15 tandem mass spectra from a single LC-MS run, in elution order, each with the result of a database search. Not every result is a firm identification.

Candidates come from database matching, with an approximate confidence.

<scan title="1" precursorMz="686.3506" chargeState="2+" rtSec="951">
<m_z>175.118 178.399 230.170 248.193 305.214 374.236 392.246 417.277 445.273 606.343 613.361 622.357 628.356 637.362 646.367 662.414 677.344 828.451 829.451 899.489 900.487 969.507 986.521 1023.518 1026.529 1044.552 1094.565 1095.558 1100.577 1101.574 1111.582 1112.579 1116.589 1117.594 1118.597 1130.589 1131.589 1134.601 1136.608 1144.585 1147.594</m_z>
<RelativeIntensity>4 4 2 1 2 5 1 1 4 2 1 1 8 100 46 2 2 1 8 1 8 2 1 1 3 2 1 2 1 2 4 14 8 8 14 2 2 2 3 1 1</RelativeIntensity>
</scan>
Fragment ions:
175.118  y1
829.451  y8
900.487  y9
445.273  b2-H3PO4
613.361  b4-H3PO4
828.451  b6-H3PO4
899.489  b7-H3PO4
986.521  b8-H3PO4
637.362  precursor-H3PO4 2+
677.344  precursor-H2O 2+
305.214  cleaved tag
Peptide: [TMTpro]-S[Phospho]APASQASLR, probability 99%
Molecular formula: C48[13C]7H96N15[15N]2O21P
Calculated monoisotopic mass: 1370.6880 Da
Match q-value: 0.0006

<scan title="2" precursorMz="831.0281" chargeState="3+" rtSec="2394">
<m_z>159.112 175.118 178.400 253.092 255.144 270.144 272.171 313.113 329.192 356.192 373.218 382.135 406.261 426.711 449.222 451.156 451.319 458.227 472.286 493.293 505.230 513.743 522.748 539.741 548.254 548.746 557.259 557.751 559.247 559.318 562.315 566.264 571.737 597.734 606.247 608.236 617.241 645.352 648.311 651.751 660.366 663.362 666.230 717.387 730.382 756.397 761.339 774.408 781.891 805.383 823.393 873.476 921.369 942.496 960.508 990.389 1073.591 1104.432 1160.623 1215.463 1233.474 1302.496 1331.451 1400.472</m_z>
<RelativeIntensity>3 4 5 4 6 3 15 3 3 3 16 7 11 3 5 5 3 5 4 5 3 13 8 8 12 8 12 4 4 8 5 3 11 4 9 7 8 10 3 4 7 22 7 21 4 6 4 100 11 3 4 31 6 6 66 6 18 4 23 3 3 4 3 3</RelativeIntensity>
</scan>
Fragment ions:
175.118  y1
272.171  y2
373.218  y3
472.286  y4
559.318  y5
660.366  y6
717.387  y7
774.408  y8
873.476  y9
960.508  y10
1073.591  y11
1160.623  y12
406.261  b1
493.293  b2
761.339  b4
921.369  b5
1331.451  b8
255.144  y2-NH3
356.192  y3-NH3
756.397  y8-H2O
942.496  y10-H2O
562.315  b3-H3PO4
663.362  b4-H3PO4
823.393  b5-H3PO4
990.389  b6-H3PO4
1104.432  b7-H3PO4
1233.474  b8-H3PO4
1400.472  b9-H2O
Peptide: [TMTpro]-TSS[Phospho]TC[Carbamidomethyl]S[Phospho]NESLSVGGTSVTPR, probability 85%; alternatively [TMTpro]-TSST[Phospho]C[Carbamidomethyl]S[Phospho]NESLSVGGTSVTPR, probability 10%
Too few site-determining ions to place the modification firmly.
Molecular formula: C87[13C]7H162N26[15N]2O44P2S
Calculated monoisotopic mass: 2490.0671 Da
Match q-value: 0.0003

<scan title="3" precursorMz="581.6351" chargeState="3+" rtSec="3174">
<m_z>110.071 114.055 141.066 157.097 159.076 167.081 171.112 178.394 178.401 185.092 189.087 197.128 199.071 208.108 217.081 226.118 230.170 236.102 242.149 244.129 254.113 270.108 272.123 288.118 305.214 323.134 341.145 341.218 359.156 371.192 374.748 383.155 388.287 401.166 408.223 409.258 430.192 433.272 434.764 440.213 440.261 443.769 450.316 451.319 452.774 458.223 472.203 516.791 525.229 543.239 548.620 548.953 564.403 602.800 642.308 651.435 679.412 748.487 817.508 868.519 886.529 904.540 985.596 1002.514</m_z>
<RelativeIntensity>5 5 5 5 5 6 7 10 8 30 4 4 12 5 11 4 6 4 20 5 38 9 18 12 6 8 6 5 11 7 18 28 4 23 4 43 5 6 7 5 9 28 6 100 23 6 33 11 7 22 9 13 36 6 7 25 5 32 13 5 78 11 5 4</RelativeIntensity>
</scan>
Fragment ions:
451.319  y1
564.403  y2
651.435  y3
748.487  y4
374.748  y4 2+
1002.514  y6
114.055  b1
185.092  b2
272.123  b3
401.166  b4
472.203  b5
543.239  b6
642.308  b7
817.508  y5-H3PO4
409.258  y5-H3PO4 2+
904.540  y6-H3PO4
452.774  y6-H3PO4 2+
167.081  b2-H2O
254.113  b3-H2O
383.155  b4-H2O
525.229  b6-H2O
157.097  a2
244.129  a3
141.066  internal AS-H2O
159.076  internal AS
171.112  internal AV
189.087  internal SE-CO
199.071  internal SE-H2O
217.081  internal SE
242.149  internal AAV
270.108  internal ASE-H2O
288.118  internal ASE
341.218  internal AAVV
359.156  internal ASEA
371.192  internal EAAV
305.214  cleaved tag
Peptide: [Acetyl]-AASEAAVVSS[Phospho]PSLK[TMTpro], probability 98%
Molecular formula: C66[13C]7H125N16[15N]2O28P
Calculated monoisotopic mass: 1741.8824 Da

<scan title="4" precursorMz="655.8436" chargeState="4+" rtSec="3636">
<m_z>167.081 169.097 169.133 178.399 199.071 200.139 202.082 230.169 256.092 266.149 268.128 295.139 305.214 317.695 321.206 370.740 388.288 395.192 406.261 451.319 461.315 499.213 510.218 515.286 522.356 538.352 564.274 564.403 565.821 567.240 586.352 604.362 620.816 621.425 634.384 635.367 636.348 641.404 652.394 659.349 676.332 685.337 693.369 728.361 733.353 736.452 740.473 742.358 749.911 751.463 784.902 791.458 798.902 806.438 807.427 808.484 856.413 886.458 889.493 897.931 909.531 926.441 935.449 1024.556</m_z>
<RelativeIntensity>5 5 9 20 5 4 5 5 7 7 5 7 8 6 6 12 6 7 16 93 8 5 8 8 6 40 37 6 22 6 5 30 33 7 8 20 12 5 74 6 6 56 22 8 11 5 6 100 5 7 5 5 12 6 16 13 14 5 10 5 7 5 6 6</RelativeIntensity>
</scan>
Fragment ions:
451.319  y1
538.352  y2
652.394  y3
751.463  y4
808.484  y5
909.531  y6
1024.556  y7
461.315  b1
564.274  b7 2+
620.816  b8 2+
685.337  b9 2+
742.358  b10 2+
798.902  b11 2+
856.413  b12 2+
935.449  b14 2+
634.384  y3-H2O
635.367  y3-NH3
317.695  y3-H2O 2+
791.458  y5-NH3
641.404  b3-H3PO4
321.206  b3-H3PO4 2+
740.473  b4-H3PO4
370.740  b4-H3PO4 2+
515.286  b7-H3PO4 2+
636.348  b9-H3PO4 2+
676.332  b9-H2O 2+
693.369  b10-H3PO4 2+
733.353  b10-H2O 2+
749.911  b11-H3PO4 2+
807.427  b12-H3PO4 2+
897.931  b13-H2O 2+
886.458  b14-H3PO4 2+
926.441  b14-H2O 2+
202.082  internal NS
305.214  cleaved tag
Peptide: [TMTpro]-RPT[Phospho]VSSDLENIDTGVNSK[TMTpro], probability 95%
Molecular formula: C95[13C]14H185N26[15N]4O41P
Calculated monoisotopic mass: 2619.3402 Da
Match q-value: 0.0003

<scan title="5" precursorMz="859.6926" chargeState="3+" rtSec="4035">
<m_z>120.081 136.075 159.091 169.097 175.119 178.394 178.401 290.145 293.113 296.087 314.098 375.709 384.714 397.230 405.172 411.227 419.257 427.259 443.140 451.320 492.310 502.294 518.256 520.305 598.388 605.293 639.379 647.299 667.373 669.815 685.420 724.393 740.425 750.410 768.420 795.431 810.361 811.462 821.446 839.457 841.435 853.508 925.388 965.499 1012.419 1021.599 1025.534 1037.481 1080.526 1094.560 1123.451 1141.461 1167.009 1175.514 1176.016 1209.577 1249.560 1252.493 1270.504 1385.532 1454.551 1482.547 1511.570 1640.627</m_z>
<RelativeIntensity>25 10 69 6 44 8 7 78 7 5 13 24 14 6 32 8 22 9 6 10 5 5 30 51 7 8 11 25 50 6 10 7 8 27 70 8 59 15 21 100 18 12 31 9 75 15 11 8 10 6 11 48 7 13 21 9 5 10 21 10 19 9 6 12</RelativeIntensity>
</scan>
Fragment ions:
175.119  y1
290.145  y2
405.172  y3
518.256  y4
647.299  y5
810.361  y6
925.388  y7
1012.419  y8
1141.461  y9
1270.504  y10
1385.532  y11
419.257  b1
520.305  b2
667.373  b3
768.420  b4
839.457  b5
1025.534  b6
1123.451  y9-H2O
1252.493  y10-H2O
1454.551  y12-H3PO4
1640.627  y13-H3PO4
502.294  b2-H2O
750.410  b4-H2O
821.446  b5-H2O
1094.560  b7-H3PO4
1175.514  b7-NH3
1209.577  b8-H3PO4
492.310  a2
639.379  a3
740.425  a4
811.462  a5
293.113  internal YE
120.081  Imm-F
136.075  Imm-Y
159.091  Imm-W
Peptide: [TMTpro]-NTFTAWS[Phospho]DEESDYEIDDR, probability 99%
Molecular formula: C101[13C]7H155N24[15N]2O45P
Calculated monoisotopic mass: 2576.0553 Da
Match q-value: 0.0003

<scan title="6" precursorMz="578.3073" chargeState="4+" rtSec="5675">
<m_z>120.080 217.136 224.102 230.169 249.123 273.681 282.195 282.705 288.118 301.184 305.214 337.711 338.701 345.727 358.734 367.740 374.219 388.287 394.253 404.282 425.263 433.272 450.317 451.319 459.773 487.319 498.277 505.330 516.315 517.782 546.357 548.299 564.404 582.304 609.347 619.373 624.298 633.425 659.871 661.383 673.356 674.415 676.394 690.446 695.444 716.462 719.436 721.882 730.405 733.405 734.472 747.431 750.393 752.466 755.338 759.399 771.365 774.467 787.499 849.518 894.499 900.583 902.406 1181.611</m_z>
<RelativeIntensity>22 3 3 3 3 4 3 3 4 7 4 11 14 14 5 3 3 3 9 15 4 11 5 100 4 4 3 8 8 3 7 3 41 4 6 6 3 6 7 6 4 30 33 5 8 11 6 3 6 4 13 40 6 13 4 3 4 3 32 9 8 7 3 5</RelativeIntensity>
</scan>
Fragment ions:
451.319  y1
564.404  y2
282.705  y2 2+
695.444  y3
752.466  y4
849.518  y5
425.263  y5 2+
404.282  b1
505.330  b2
619.373  b3
676.394  b4
747.431  b5
894.499  b6
1181.611  b9
459.773  y6-H3PO4 2+
516.315  y7-H3PO4 2+
609.347  y9-H3PO4 2+
659.871  y10-H3PO4 2+
733.405  y11-H3PO4 2+
487.319  b2-H2O
730.405  b5-NH3
719.436  a5
249.123  internal FT
288.118  internal TGE
120.080  Imm-F
305.214  cleaved tag
Peptide: [TMTpro]-VTNGAFTGEIS[Phospho]PGMIK[TMTpro], probability 99%
Molecular formula: C87[13C]14H167N20[15N]4O32PS
Calculated monoisotopic mass: 2309.1988 Da
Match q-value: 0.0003

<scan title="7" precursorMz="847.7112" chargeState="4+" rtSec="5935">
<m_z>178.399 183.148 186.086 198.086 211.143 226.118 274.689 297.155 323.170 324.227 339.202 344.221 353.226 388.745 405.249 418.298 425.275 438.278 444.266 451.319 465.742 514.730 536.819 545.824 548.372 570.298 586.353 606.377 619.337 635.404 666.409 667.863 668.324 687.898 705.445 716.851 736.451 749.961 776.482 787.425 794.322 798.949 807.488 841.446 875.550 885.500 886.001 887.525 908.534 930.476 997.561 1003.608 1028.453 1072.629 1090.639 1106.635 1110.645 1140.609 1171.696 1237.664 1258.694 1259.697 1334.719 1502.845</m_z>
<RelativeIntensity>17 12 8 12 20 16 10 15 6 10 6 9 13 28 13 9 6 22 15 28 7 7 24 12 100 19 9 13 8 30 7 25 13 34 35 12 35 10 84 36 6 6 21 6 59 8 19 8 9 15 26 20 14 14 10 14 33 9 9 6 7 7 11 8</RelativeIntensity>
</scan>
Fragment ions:
451.319  y1
548.372  y2
274.689  y2 2+
635.404  y3
736.451  y4
807.488  y5
908.534  y6
1106.635  y8
418.298  b1
606.377  b3
705.445  b4
776.482  b5
875.550  b6
1003.608  b7
1090.639  b8
1502.845  b13
1072.629  b8-H2O
1171.696  b9-H2O
183.148  internal PL-CO
186.086  internal NA
211.143  internal PL
226.118  internal GAP
297.155  internal AGAP
324.227  internal PLI
339.202  internal GAPL
425.275  internal PLIT
Peptide: [TMTpro]-ISTVAVQSVNAGAPLITSTS[Phospho]PTTATSPK[TMTpro], probability 60%; alternatively [TMTpro]-ISTVAVQSVNAGAPLITS[Phospho]TSPTTATSPK[TMTpro], probability 20%; alternatively [TMTpro]-ISTVAVQSVNAGAPLIT[Phospho]STSPTTATSPK[TMTpro], probability 10%; alternatively [TMTpro]-ISTVAVQSVNAGAPLITST[Phospho]SPTTATSPK[TMTpro], probability 5%
Too few site-determining ions to place the modification firmly.

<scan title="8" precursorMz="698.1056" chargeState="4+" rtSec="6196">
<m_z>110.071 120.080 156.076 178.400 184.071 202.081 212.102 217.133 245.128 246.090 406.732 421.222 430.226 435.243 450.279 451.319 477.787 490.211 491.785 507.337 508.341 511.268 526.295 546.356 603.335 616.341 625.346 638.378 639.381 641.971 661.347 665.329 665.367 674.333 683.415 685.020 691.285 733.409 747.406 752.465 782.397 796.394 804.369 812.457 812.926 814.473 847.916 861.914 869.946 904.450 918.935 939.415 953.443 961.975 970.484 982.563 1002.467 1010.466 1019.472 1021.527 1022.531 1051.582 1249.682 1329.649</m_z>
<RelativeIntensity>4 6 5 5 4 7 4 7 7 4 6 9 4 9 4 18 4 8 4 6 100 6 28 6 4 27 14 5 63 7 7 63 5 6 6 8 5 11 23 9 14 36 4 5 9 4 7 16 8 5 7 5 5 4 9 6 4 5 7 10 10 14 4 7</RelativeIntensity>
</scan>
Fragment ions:
451.319  y1
508.341  y2
639.381  y3
752.465  y4
546.356  b3
683.415  b4
812.457  b5
406.732  b5 2+
435.243  b6 2+
982.563  b7
491.785  b7 2+
674.333  b10 2+
796.394  b12 2+
861.914  b13 2+
918.935  b14 2+
1019.472  b16 2+
1051.582  b8-H3PO4
526.295  b8-H3PO4 2+
1249.682  b10-H3PO4
1329.649  b10-H2O
625.346  b10-H3PO4 2+
665.329  b10-H2O 2+
747.406  b12-H3PO4 2+
812.926  b13-H3PO4 2+
869.946  b14-H3PO4 2+
953.443  b15-H2O 2+
970.484  b16-H3PO4 2+
1010.466  b16-H2O 2+
184.071  internal NS-H2O
202.081  internal NS
217.133  internal PF-CO
245.128  internal PF
246.090  internal MN
490.211  internal PFMN
691.285  internal PFMNSN
110.071  Imm-H
120.080  Imm-F
Peptide: [TMTpro]-LGAHEGLS[Phospho]PTPFMNSNLMGK[TMTpro], probability 99%
Molecular formula: C107[13C]14H196N27[15N]4O37PS2
Calculated monoisotopic mass: 2788.3939 Da
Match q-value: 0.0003

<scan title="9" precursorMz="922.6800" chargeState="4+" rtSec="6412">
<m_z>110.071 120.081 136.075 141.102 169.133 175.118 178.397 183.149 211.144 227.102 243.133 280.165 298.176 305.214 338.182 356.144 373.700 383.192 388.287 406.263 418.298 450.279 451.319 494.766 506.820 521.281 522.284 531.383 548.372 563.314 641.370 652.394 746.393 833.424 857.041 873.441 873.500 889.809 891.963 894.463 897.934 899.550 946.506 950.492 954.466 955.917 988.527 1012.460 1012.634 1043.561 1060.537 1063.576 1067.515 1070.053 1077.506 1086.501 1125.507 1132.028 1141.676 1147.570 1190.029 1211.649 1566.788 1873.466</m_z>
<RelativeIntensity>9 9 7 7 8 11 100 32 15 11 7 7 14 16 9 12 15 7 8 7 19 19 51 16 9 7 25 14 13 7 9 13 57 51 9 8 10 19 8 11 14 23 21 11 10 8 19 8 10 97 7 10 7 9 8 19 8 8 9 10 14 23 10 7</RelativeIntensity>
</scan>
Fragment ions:
175.118  y1
521.281  y4
746.393  y6
373.700  y6 2+
833.424  y7
946.506  y8
1043.561  y9
522.284  y9 2+
1211.649  y11
1566.788  y14
418.298  b1
531.383  b2
1086.501  b7
873.500  b6-H3PO4
988.527  b7-H3PO4
955.917  b15-H3PO4 2+
1012.460  b16-H3PO4 2+
1125.507  b18-H3PO4 2+
1190.029  b19-H3PO4 2+
183.149  internal LP-CO
211.144  internal LP
227.102  internal PE
280.165  internal PLS-H2O
298.176  internal PLS
338.182  internal SHL
356.144  internal PEE
563.314  internal PAPLSP
110.071  Imm-H
120.081  Imm-F
305.214  cleaved tag
Peptide: [TMTpro]-LLGS[Phospho]SEDLSS[Phospho]DSESHLPEEPAPLSPQQAFR, probability 20%; alternatively [TMTpro]-LLGS[Phospho]SEDLS[Phospho]SDSESHLPEEPAPLSPQQAFR, probability 20%; alternatively [TMTpro]-LLGSS[Phospho]EDLSS[Phospho]DSESHLPEEPAPLSPQQAFR, probability 15%; alternatively [TMTpro]-LLGSS[Phospho]EDLS[Phospho]SDSESHLPEEPAPLSPQQAFR, probability 10%
Too few site-determining ions to place the modification firmly.

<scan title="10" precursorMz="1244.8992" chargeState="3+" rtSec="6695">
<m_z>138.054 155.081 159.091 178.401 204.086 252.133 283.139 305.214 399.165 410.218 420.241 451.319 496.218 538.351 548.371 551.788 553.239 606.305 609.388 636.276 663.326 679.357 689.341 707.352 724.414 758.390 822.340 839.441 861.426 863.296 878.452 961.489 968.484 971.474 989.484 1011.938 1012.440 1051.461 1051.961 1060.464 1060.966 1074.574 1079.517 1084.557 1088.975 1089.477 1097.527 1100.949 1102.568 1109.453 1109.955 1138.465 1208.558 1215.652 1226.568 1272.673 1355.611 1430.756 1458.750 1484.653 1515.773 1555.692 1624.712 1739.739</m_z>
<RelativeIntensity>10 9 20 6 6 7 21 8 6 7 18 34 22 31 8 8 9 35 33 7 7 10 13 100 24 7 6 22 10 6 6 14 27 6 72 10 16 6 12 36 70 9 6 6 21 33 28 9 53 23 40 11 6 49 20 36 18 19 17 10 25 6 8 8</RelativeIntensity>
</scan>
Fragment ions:
451.319  y1
538.351  y2
609.388  y3
724.414  y4
839.441  y5
968.484  y6
1097.527  y7
1226.568  y8
1355.611  y9
1484.653  y10
1555.692  y11
1109.453  y16 2+
420.241  b1
606.305  b3
707.352  b4
861.426  b6
989.484  b7
1102.568  b8
1215.652  b9
1272.673  b10
1458.750  b11
1515.773  b12
1079.517  y7-H2O
1208.558  y8-H2O
1624.712  y12-H3PO4
1739.739  y13-H3PO4
1011.938  y15-H3PO4 2+
1060.464  y16-H3PO4 2+
1100.949  y16-NH3 2+
1088.975  y17-H3PO4 2+
689.341  b4-H2O
971.474  b7-H2O
1084.557  b8-H2O
679.357  a4
961.489  a7
1074.574  a8
1430.756  a11
155.081  internal PG
252.133  internal GPP
283.139  internal PGQ
399.165  internal PWD
496.218  internal PPWD
159.091  Imm-W
305.214  cleaved tag
1012.440  y15-H3PO4 2+ isotope
1060.966  y16-H3PO4 2+ isotope
1089.477  y17-H3PO4 2+ isotope
1109.955  y16 2+ isotope
Peptide: [TMTpro]-DGETPGQILGWGPPWDS[Phospho]AEEEEEDDASK[TMTpro], probability 99%
Molecular formula: C146[13C]14H237N34[15N]4O62P
Calculated monoisotopic mass: 3731.6649 Da
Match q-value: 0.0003

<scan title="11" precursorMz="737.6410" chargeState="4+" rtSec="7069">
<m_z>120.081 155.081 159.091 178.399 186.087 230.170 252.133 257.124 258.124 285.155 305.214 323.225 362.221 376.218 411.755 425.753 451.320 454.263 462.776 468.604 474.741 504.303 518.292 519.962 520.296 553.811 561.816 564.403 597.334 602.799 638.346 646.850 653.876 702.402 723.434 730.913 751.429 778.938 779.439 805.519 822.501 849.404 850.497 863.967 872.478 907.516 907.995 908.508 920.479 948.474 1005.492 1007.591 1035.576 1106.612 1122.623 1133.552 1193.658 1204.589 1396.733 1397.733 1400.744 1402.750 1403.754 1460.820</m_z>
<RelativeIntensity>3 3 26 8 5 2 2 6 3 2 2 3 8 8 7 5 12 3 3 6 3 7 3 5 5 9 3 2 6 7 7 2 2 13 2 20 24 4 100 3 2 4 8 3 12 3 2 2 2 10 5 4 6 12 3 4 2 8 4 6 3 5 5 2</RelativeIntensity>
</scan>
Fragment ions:
451.320  y1
805.519  y4
1007.591  y6
504.303  y6 2+
1122.623  y7
561.816  y7 2+
1193.658  y8
597.334  y8 2+
653.876  y9 2+
702.402  y10 2+
468.604  y10 3+
1460.820  y11
730.913  y11 2+
779.439  y12 2+
519.962  y12 3+
872.478  y13 2+
907.995  y14 2+
1106.612  y18 2+
553.811  y18 4+
849.404  b4
948.474  b5
1005.492  b6
1133.552  b7
1204.589  b8
863.967  y13-NH3 2+
638.346  b3-H3PO4
751.429  b4-H3PO4
850.497  b5-H3PO4
907.516  b6-H3PO4
1035.576  b7-H3PO4
920.479  a5
155.081  internal PG
186.087  internal GQ
252.133  internal PGP
257.124  internal GQA
258.124  internal AW
285.155  internal VGQ
159.091  Imm-W
305.214  cleaved tag
520.296  y12 3+ isotope
Peptide: [TMTpro]-T[Phospho]YSLVGQAWPGPLADMAPTRK[TMTpro], probability 55%; alternatively [TMTpro]-TYS[Phospho]LVGQAWPGPLADMAPTRK[TMTpro], probability 45%
Too few site-determining ions to place the modification firmly.

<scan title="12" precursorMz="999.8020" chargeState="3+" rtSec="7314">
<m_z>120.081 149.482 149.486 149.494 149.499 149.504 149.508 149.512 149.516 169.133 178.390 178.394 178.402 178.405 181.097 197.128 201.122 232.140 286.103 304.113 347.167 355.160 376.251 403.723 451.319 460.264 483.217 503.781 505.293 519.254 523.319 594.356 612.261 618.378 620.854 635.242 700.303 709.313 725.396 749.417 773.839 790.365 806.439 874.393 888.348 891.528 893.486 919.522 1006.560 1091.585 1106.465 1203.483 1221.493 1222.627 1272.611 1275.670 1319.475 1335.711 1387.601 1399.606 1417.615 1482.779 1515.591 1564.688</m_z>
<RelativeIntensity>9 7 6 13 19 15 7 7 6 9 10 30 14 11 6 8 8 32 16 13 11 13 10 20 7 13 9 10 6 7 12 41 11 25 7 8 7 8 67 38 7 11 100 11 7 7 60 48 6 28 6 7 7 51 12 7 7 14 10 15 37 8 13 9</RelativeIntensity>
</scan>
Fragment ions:
232.140  y2
347.167  y3
888.348  y8
1319.475  y12
1515.591  y14
376.251  b1
505.293  b2
618.378  b3
749.417  b4
806.439  b5
919.522  b6
1006.560  b7
1222.627  b9
1335.711  b10
1482.779  b11
790.365  y8-H3PO4
1106.465  y11-H3PO4
1221.493  y12-H3PO4
1417.615  y14-H3PO4
709.313  y14-H3PO4 2+
1564.688  y15-H3PO4
891.528  a6
169.133  internal PV-CO
197.128  internal PV
201.122  internal IS
286.103  internal STD-H2O
304.113  internal STD
120.081  Imm-F
Peptide: [TMTpro]-AELMGISTDIFPVDNSDTS[Phospho]SSVDGR, probability 25%; alternatively [TMTpro]-AELMGISTDIFPVDNSDTSS[Phospho]SVDGR, probability 25%; alternatively [TMTpro]-AELMGISTDIFPVDNSDT[Phospho]SSSVDGR, probability 20%; alternatively [TMTpro]-AELMGISTDIFPVDNSDTSSS[Phospho]VDGR, probability 20%
Too few site-determining ions to place the modification firmly.

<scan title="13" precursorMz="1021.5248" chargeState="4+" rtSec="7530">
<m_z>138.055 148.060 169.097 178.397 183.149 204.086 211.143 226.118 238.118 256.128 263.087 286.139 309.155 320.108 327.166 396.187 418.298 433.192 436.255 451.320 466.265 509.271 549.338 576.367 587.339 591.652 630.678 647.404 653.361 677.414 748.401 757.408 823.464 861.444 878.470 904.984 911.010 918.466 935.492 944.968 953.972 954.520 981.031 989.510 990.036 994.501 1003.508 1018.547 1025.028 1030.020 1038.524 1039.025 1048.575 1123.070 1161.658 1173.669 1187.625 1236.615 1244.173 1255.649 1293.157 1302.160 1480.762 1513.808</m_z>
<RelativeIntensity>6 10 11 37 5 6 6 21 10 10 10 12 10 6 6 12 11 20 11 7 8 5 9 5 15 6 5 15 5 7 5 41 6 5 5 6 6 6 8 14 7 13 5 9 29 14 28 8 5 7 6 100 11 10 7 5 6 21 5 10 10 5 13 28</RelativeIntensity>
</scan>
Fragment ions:
148.060  y1
263.087  y2
320.108  y3
433.192  y4
1255.649  y12
1480.762  y14
418.298  b1
576.367  b3
647.404  b4
1173.669  b8
587.339  b8 2+
953.972  b15 2+
1003.508  b16 2+
1039.025  b17 2+
1123.070  b19 2+
1302.160  b23 2+
1513.808  b12-H3PO4
757.408  b12-H3PO4 2+
904.984  b15-H3PO4 2+
944.968  b15-H2O 2+
954.520  b16-H3PO4 2+
994.501  b16-H2O 2+
990.036  b17-H3PO4 2+
1030.020  b17-H2O 2+
1236.615  b22-H2O 2+
1293.157  b23-H2O 2+
169.097  internal AP
183.149  internal LP-CO
211.143  internal LP
226.118  internal PQ
238.118  internal PAS-H2O
256.128  internal PAS
286.139  internal LGD
327.166  internal SAAP
436.255  internal LPQP
466.265  internal PPTVA
549.338  internal PQPIL
653.361  internal PILSNQ
Peptide: [TMTpro]-LSAAPC[Carbamidomethyl]IRPSSS[Phospho]PPTVAPASASLPQPILSNQGILGDE, probability 60%; alternatively [TMTpro]-LSAAPC[Carbamidomethyl]IRPSS[Phospho]SPPTVAPASASLPQPILSNQGILGDE, probability 15%; alternatively [TMTpro]-LSAAPC[Carbamidomethyl]IRPS[Phospho]SSPPTVAPASASLPQPILSNQGILGDE, probability 15%
Too few site-determining ions to place the modification firmly.

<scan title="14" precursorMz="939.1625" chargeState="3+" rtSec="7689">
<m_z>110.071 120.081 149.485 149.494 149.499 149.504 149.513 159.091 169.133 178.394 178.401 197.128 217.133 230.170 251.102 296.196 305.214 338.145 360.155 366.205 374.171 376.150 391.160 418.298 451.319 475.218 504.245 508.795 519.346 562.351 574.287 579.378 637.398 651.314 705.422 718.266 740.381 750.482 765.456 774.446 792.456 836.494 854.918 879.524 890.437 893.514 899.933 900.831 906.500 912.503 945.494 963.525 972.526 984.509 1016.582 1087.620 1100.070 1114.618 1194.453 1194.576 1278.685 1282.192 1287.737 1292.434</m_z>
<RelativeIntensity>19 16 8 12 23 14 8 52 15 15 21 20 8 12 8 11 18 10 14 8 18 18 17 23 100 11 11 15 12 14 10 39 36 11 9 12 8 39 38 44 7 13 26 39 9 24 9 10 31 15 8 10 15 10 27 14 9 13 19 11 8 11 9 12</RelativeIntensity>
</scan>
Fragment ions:
451.319  y1
637.398  y2
750.482  y3
879.524  y4
1016.582  y5
508.795  y5 2+
1087.620  y6
1287.737  y8
972.526  y15 2+
418.298  b1
519.346  b2
705.422  b3
963.525  y15-H2O 2+
1100.070  y17-H3PO4 2+
774.446  b4-H3PO4
1114.618  b8-H3PO4
1194.576  b8-H2O
984.509  b16-H3PO4 2+
906.500  precursor-H3PO4 3+
338.145  internal AHE
110.071  Imm-H
159.091  Imm-W
305.214  cleaved tag
Peptide: [TMTpro]-LTWS[Phospho]PGSVTNTSLAHELWK[TMTpro], probability 70%; alternatively [TMTpro]-LTWSPGS[Phospho]VTNTSLAHELWK[TMTpro], probability 25%
Too few site-determining ions to place the modification firmly.

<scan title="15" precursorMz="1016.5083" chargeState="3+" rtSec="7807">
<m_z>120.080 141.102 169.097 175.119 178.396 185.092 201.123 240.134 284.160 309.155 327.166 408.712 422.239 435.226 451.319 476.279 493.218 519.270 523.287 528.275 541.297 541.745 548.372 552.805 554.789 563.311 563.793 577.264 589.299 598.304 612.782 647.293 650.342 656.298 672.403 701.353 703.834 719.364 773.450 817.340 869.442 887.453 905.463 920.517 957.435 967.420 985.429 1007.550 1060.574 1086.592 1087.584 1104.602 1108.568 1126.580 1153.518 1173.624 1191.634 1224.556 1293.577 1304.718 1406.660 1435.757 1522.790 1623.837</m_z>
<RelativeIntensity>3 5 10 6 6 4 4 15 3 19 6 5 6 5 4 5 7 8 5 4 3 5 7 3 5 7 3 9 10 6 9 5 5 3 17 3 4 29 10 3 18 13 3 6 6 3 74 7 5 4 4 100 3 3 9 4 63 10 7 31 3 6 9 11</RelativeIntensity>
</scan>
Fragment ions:
175.119  y1
672.403  y6
773.450  y7
920.517  y8
1007.550  y9
1104.602  y10
552.805  y10 2+
1191.634  y11
1304.718  y12
1435.757  y13
1522.790  y14
1623.837  y15
476.279  b2
563.311  b3
650.342  b4
817.340  b5
985.429  b7
1153.518  b9
1224.556  b10
1086.592  y10-H2O
1087.584  y10-NH3
1173.624  y11-H2O
719.364  b5-H3PO4
887.453  b7-H3PO4
967.420  b7-H2O
1126.580  b10-H3PO4
1293.577  b11-H2O
1406.660  b12-H2O
957.435  a7
141.102  internal PA-CO
169.097  internal PA
185.092  internal SP
201.123  internal SI
240.134  internal APA
327.166  internal PAAS
541.297  internal PAASIT
120.080  Imm-F
Peptide: [TMTpro]-GNSSS[Phospho]PAPAASITSMLSPSFTPTSVIR, probability 98%
Molecular formula: C122[13C]7H213N32[15N]2O46PS
Calculated monoisotopic mass: 3046.5007 Da
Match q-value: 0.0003

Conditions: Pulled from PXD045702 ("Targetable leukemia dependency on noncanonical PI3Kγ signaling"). Source organism: Homo sapiens. The study examines the dependency of acute leukemia cells on noncanonical PI3Kγ signaling, including PAK1 as a substrate, and the effects of the PI3Kγ inhibitor eganelisib. These runs are two injections of one TMTpro-18plex multiplexed phosphopeptide-enriched sample, so the conditions are mixed within each run. Sample details: extract: phosphopeptide enrichment (Fe-NTA). The sample was digested using trypsin. The spectra come from Orbitrap Fusion Lumos, and fragmentation was by HCD.